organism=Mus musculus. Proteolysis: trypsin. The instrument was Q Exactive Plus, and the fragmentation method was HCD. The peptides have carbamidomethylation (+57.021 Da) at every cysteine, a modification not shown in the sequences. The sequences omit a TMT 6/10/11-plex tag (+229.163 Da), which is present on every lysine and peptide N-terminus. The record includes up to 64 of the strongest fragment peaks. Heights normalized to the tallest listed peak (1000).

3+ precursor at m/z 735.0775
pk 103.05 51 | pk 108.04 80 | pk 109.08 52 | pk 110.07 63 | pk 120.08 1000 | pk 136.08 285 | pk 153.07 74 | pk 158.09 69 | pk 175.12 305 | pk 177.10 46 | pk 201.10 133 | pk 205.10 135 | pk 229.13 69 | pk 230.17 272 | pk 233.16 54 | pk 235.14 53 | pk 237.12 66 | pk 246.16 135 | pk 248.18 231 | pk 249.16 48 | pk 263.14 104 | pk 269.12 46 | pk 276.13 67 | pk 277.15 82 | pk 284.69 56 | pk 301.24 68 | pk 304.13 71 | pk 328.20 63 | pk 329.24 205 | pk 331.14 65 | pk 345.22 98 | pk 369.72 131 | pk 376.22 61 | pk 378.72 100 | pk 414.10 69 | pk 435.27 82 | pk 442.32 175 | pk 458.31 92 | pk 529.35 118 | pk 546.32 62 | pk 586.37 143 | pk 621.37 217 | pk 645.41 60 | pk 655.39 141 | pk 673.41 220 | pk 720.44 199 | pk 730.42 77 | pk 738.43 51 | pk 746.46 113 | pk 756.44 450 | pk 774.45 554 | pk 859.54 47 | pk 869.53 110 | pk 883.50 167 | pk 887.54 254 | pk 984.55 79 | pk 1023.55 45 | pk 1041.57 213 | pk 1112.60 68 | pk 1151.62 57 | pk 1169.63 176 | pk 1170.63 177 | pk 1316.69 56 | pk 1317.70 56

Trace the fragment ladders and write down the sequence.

A precursor at m/z 735.0775 with charge 3+ means a neutral mass of 2202.211 Da.

y series, read from the C-terminus, starting from water plus a proton (19.018):
y1 175.12: +156.10 = R
y2 246.16: +71.04 = A
y3 345.22: +99.06 = V
y4 458.31: +113.09 = L/I
y5 621.37: +163.06 = Y
y6 720.44: +99.07 = V
y7 883.50: +163.06 = Y
y8 984.55: +101.05 = T
y9 1041.57: +57.02 = G
y10 1112.60: +71.03 = A
y11 1169.63: +57.03 = G
y12 1316.69: +147.06 = F
Step from the final y ion to the whole peptide (MH+): 886.53 = an unresolved gap

We read the b series from the N-terminus, starting from a proton (1.007):
b1 329.24: +328.23 = V with the terminal +229.16
b2 442.32: +113.08 = L/I
b3 529.35: +87.03 = S
b4 586.37: +57.02 = G
b5 673.41: +87.04 = S
b6 774.45: +101.04 = T
b7 887.54: +113.09 = L/I

The assignment is VLSGSTLFGAGTYVYLVAR, and calculation gives its mass as 2202.225 Da. Telling L from I takes more than these masses.

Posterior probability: 0.99
Fragment ions: 175.12 y1 +R | 246.16 y2 +A | 345.22 y3 +V | 458.31 y4 +L | 621.37 y5 +Y | 720.44 y6 +V | 883.50 y7 +Y | 984.55 y8 +T | 1041.57 y9 +G | 1112.60 y10 +A | 1169.63 y11 +G | 1316.69 y12 +F | 329.24 b1 +V | 442.32 b2 +L | 529.35 b3 +S | 586.37 b4 +G | 673.41 b5 +S | 774.45 b6 +T | 887.54 b7 +L | 158.09 y1-NH3 | 229.13 y2-NH3 | 328.20 y3-NH3 | 1023.55 y9-H2O | 1151.62 y11-H2O | 655.39 b5-H2O | 756.44 b6-H2O | 869.53 b7-H2O | 301.24 a1 | 645.41 a5 | 746.46 a6 | 859.54 a7 | 177.10 internal FG-CO | 205.10 internal FG | 235.14 internal YV-CO | 249.16 internal YL-CO | 263.14 internal YV | 276.13 internal FGA | 277.15 internal YL | 376.22 internal VYL | 120.08 immonium F | 136.08 immonium Y | 230.17 whole tag | 1170.63 y11 13C | 1317.70 y12 13C